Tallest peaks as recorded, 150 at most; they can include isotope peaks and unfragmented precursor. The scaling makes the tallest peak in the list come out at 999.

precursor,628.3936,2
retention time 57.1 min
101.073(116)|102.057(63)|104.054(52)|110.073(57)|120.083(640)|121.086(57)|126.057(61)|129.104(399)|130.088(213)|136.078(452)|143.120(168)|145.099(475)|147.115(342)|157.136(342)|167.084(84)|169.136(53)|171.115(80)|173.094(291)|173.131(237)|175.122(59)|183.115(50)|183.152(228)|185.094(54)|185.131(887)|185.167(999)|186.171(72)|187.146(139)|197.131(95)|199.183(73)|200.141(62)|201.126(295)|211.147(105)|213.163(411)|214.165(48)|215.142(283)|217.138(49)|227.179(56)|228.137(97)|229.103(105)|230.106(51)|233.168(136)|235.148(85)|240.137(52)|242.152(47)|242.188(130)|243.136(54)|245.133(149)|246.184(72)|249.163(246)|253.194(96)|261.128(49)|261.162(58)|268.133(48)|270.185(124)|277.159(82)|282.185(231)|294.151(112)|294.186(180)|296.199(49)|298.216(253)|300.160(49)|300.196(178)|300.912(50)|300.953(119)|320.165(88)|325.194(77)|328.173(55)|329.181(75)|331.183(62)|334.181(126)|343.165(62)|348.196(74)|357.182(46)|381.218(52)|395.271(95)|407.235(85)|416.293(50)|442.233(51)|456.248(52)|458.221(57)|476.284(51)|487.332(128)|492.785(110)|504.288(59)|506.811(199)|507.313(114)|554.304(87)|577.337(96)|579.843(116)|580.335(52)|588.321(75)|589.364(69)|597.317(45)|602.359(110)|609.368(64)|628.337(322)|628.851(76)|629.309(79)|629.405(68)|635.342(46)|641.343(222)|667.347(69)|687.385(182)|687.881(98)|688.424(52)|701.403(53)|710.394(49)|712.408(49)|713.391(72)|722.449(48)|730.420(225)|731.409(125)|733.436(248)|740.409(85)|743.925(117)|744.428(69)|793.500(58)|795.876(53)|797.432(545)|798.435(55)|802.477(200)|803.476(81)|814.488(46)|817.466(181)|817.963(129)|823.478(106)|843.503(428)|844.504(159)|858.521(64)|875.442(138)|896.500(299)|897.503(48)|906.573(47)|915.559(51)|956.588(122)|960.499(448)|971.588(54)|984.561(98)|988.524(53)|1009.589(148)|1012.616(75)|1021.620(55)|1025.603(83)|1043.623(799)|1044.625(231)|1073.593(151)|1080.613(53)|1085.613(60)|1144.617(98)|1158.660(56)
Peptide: VISILQDAGLVK, confident, 99%
Calculated monoisotopic mass: 1254.7547 Da; Matched intensity: 27%; Cleavages seen: 9 of 11; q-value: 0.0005; Measured neutral mass: 1254.773 Da; Stretches of unproven order: V1-I2, G9-L10
Ions assigned: imm Q 101.073; y1-H2O 129.104; y1-NH3 130.088; y1 147.115; a2 185.167; a2 13C 186.171; b2 213.163; b2 13C 214.165; internal-AGL 242.152; y2 246.184; internal-GLV 270.185; b3-H2O 282.185; b3 300.196; internal-LQD 357.182; b4-H2O 395.271; y4 416.293; y5 487.332; y6 602.359; y7-H2O 712.408; y7-NH3 713.391; y7 730.420; y8 843.503; y8 13C 844.504; y9 956.588; y10 1043.623; y10 13C 1044.625

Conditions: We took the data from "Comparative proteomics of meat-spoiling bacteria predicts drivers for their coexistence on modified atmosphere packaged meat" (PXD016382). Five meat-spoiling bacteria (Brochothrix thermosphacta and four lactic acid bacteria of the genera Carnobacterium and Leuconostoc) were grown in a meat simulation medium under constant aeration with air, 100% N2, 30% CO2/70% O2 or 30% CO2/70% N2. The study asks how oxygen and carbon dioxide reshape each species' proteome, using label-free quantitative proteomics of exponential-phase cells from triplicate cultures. Sample conditions: material: bacterial cells; medium: meat simulation medium; time: exponential growth phase. Proteins were proteolysed with trypsin. Spectra were acquired by HCD fragmentation; the instrument was Q Exactive HF-X.